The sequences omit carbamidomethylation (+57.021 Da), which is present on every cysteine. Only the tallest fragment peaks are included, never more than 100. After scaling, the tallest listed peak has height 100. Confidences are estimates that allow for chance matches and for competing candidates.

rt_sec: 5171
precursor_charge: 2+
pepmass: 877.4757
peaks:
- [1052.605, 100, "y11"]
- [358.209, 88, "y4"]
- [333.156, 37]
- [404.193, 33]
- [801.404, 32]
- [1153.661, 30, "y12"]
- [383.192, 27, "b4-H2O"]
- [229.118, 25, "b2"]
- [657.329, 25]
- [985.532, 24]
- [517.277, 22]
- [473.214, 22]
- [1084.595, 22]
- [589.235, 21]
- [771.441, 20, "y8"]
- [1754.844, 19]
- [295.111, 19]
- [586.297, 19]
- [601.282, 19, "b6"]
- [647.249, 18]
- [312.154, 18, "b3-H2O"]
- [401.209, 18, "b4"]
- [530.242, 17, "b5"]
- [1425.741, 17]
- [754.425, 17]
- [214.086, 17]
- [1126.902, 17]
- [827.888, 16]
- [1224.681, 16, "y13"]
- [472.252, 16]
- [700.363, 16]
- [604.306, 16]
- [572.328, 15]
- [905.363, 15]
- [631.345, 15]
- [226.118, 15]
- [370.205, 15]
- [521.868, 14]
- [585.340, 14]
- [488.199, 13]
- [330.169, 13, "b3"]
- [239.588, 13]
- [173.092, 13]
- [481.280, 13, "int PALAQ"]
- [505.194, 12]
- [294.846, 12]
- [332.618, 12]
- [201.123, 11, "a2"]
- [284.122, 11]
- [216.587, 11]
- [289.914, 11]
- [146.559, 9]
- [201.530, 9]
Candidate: DITAEATPALAQTLPGGK
Conf.: 0.90
Mass error: +6.3 ppm; Cleavages seen: 8 of 17; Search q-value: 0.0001; Organism: Mus musculus; Neutral mass: 1752.937 Da; Residues the ladder does not order: D1-I2, P8-L10, A11-L14, P15-K18

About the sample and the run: Source species: Mus musculus. Frozen retinas ground in liquid nitrogen, lysed in SDC buffer, reduced with TCEP, alkylated with chloroacetamide, digested with Lys-C and trypsin, desalted on C18; label-free DDA LC-MS/MS on Q Exactive, MaxQuant/MaxLFQ quantification. Sample conditions: material: retina; genotype: Pde6b rd10 homozygous; health: retinitis pigmentosa model; time: postnatal day 38; setting: dark rearing to postnatal day 28, then cyclic light rearing for 9 days; sex: male. Enzyme: trypsin. Setup: Q Exactive, HCD.